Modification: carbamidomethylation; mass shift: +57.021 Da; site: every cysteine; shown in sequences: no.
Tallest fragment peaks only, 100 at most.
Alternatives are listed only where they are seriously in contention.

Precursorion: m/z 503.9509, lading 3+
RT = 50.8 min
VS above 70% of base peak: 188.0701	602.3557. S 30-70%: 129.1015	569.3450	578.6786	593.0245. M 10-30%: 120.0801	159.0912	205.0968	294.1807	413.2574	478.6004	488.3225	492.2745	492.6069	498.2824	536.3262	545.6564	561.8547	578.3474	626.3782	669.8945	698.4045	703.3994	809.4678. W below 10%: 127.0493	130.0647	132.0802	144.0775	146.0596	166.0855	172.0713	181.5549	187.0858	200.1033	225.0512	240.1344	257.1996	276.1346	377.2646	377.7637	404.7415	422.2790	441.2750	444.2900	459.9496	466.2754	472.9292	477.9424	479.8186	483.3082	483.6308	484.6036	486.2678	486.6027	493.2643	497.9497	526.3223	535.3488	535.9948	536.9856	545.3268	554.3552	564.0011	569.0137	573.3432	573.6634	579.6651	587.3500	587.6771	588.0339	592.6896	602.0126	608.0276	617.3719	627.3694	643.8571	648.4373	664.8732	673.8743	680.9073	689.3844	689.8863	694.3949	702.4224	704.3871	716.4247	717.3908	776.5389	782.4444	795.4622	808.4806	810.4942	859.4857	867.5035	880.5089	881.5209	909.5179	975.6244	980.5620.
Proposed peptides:
* NGSEFAQKLLKKF (prob. 99%)
Modified residues: none
Theoretical neutral mass: 1508.8351 Da
Precursor mass error: -2.8 ppm
Matched intensity: 19%
Backbone bonds with an ion: 10 of 12
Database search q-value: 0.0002
Species: Homo sapiens
Measured neutral mass: 1508.831 Da
Peaks accounted for:
120.0801	F immonium
144.0775	a2
166.0855	y1
172.0713	b2
294.1807	y2
422.2790	y3
444.2900	y7-17(2+)
488.3225	y8(2+)
497.9497	parent-18(3+)
498.2824	parent-17(3+)
561.8547	y9(2+)
617.3719	y10-18(2+)
626.3782	y10(2+)
648.4373	y5
669.8945	y11(2+)
689.3844	y12-18(2+)
689.8863	y12-17(2+)
698.4045	y12(2+)
776.5389	y6
975.6244	y8

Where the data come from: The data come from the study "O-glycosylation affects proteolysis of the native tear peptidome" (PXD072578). The sample comes from Homo sapiens. Experimental condition: material: tear fluid; extract: endogenous peptides (10 kDa filtrate). The analysis was done without digesting the sample with a protease. MS/MS on Orbitrap Eclipse, fragmentation by HCD.